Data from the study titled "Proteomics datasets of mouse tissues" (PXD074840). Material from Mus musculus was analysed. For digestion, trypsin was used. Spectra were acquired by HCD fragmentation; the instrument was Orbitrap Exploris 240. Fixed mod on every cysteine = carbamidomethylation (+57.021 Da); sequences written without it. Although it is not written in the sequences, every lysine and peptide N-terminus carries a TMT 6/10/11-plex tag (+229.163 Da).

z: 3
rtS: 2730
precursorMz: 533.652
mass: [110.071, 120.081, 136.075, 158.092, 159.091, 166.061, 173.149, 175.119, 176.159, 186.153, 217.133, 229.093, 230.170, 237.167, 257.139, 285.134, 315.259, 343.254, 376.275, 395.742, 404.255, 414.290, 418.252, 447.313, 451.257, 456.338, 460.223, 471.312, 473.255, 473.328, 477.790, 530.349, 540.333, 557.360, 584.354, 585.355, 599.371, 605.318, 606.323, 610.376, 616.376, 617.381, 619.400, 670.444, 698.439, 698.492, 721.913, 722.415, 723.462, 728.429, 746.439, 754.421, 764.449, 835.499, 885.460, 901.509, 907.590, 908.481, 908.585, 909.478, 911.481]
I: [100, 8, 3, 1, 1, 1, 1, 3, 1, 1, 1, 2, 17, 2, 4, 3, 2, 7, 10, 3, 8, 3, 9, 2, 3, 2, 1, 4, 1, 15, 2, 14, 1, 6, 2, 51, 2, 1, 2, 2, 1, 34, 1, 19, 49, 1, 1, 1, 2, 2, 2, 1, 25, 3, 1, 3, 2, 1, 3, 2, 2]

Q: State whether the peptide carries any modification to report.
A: None.

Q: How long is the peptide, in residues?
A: 11 residues.

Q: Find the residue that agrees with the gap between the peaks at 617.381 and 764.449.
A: Spacing 147.068 -> phenylalanine (F), residue mass 147.068.

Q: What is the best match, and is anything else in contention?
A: LAGNLHFSGPK
Posterior probability: 99%

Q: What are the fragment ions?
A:
110.071	H immonium
120.081	F immonium
230.170	cleaved tag
237.167	y2^2
257.139	int(HF-28)
285.134	int(HF)
315.259	a1
343.254	b1
376.275	y1
414.290	b2
418.252	b6^2
451.257	y6^2
471.312	b3
473.328	y2
530.349	y3
557.360	a4
585.355	b4
599.371	y4-18
617.381	y4
670.444	a5
698.439	b5
746.439	y5-18
764.449	y5
835.499	b6
901.509	y6

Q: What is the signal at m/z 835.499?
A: Ion: b6. m/z: 835.499. Corresponds to the first 6 residues (LAGNLH), charge 1+.

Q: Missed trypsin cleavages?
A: The peptide contains none.